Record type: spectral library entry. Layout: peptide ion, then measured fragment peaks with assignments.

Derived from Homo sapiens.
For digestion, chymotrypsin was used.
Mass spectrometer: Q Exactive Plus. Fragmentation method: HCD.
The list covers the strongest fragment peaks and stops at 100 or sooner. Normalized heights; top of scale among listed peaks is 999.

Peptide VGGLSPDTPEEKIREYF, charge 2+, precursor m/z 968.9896
101.071 440
107.722 135
110.072 281
120.081 167 imm(F)
129.102 344 a2
136.076 124 imm(Y)
143.118 103
156.077 508
157.098 132 b2
169.133 280
182.081 109
197.129 286
199.181 112
200.139 204
201.124 145
210.025 110
213.087 142
214.119 477 b3
227.176 111
228.134 382 internal GGL
242.150 113
246.092 129
258.145 125 internal GLS
266.126 131
267.107 183
283.140 257
284.137 136
297.156 259
299.208 521 a4
300.157 107
301.152 150
314.134 213 internal PDT
315.167 317 internal GGLS
326.171 513
327.207 174 b4
341.218 146
351.203 171
356.197 126
368.230 192
369.213 112
374.149 600
386.241 233 a5
396.225 287 b5-H2O
397.209 783
414.235 318 b5
443.263 139
468.283 202
487.231 124
496.277 459
510.295 161
605.805 109 b12^2
609.364 290
614.294 269 y4
623.378 331
626.316 140 b7
656.334 288 y10^2
677.349 416
709.349 129 b8-H2O
722.449 396
725.887 102
727.371 249 b8
753.370 116 y12-H2O^2
753.872 118 y12-H2O^2 13C
762.373 728 y12^2
762.875 818 y12^2 13C
785.353 133
797.375 140 y13-NH3^2
805.417 105
805.890 449 y13^2
806.388 511 y13^2 13C
807.369 104
855.475 181 y6
884.494 107
886.446 148 b16^2
891.441 180
903.529 146
919.449 143 y16^2
919.954 179 y16^2 13C
941.482 119
954.486 139
959.989 215 precursor-H2O^2
960.486 327 precursor-NH3^2
984.521 161 y7
985.502 116
993.049 105
993.543 176
1002.050 715
1033.544 164
1034.550 168
1054.549 110
1167.626 139
1210.612 848 b12
1311.660 462 y10
1426.688 129 y11
1449.765 127
1450.763 326
1451.744 265
1523.742 999 y12
1610.770 240 y13
1612.762 107
Match probability: 99%

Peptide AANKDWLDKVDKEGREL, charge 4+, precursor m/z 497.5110
102.055 71 imm(E)
110.071 102
115.087 466 a2
116.034 50
120.081 349
129.102 688
130.065 97
132.102 97 y1
134.045 315
134.993 999
136.076 123
143.081 213 b2
159.092 109 imm(W)
166.053 133
166.086 324
173.092 50
173.128 50
182.081 66
184.109 52 b4-H2O^2
185.165 65
187.108 92
188.070 58
195.087 47
200.139 174
201.123 62
205.098 59
209.091 131
210.025 267
226.118 249
227.102 67
228.134 66
233.095 45
237.122 85
239.114 179 b3-H2O
243.145 66
244.128 109
263.138 51
302.113 69
312.156 70
329.668 78
358.169 61 internal NKD
365.219 75
366.207 130 y6^2
423.223 86
423.717 71 y7^2
429.209 55 internal ANKD
458.220 51
469.236 65
473.253 71 y8^2
474.266 321 y4
479.751 67 y16^4
480.001 47 y16^4 13C
480.246 111
482.235 49 b5-H2O
490.925 52
491.258 65
500.245 128 b5
523.247 175
537.302 233 y9^2
556.326 48
565.791 52
570.784 46
571.296 54
572.298 55
577.641 147 y14^3
579.790 131
580.966 82
581.299 102
586.309 93
594.814 409 y10^2
603.310 244 y5
608.308 61
609.981 132
615.654 254 y15^3
619.644 45
621.308 473
625.315 68
630.316 128
633.660 81
639.334 213 y16^3
642.351 46 y11-H2O^2
644.331 46
651.358 190 y11^2
657.350 55
658.329 48 a6
682.336 49
686.323 143 b6
731.404 180 y6
736.381 44
744.396 172 y12^2
757.418 149
767.404 121
800.459 52
801.908 295 y13^2
819.392 134
828.454 138
846.429 234 y7
865.951 47 y14^2
945.499 119 y8
1003.496 77
Match probability: 99%

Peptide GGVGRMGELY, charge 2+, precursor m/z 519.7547
101.071 38
102.055 45 imm(E)
104.053 33 imm(M)
110.071 138
115.050 27 b2
119.049 30
120.081 115
123.044 38
129.066 31
129.102 370
132.102 38
136.075 503 imm(Y)
141.102 27
143.118 55
147.044 30
155.118 26
156.076 106
157.133 47
159.091 244
165.054 428
166.086 49
167.056 32
169.097 37
171.076 24
171.113 119
173.128 26
180.113 23
182.081 824 y1
183.112 46
185.128 35
186.123 84 a3
187.071 34 internal GE
187.144 42
188.070 54
197.128 32
200.139 59
201.123 32
205.097 43
210.025 32
214.119 30 b3
215.139 27
226.154 24
228.134 49
240.134 34
242.150 24
254.150 30
295.164 131 y2
299.061 82
302.151 28
305.143 32
316.178 49
317.180 99
318.111 25 internal MGE
335.191 34
382.188 44
386.712 24
406.230 38
406.706 37
415.221 132
427.238 115 b5
440.298 33
459.770 72
501.250 48
510.288 60
510.811 26
511.328 54
512.325 27
525.386 30
530.287 28
531.230 52
548.258 32
553.382 63
600.812 27
615.300 60 b7
616.316 27
630.301 34
644.318 42
657.864 25
666.396 43
667.394 78
687.327 30
714.389 27
716.349 128 a8
738.422 33
739.425 69
740.413 30
743.380 50
744.343 999 b8
756.448 42
758.359 28
794.492 33
807.380 29 y7-H2O
811.444 28
825.390 285 y7
829.433 176 a9
851.512 64
852.503 29
857.427 442 b9
868.533 80
924.455 24 y8
Match probability: 99%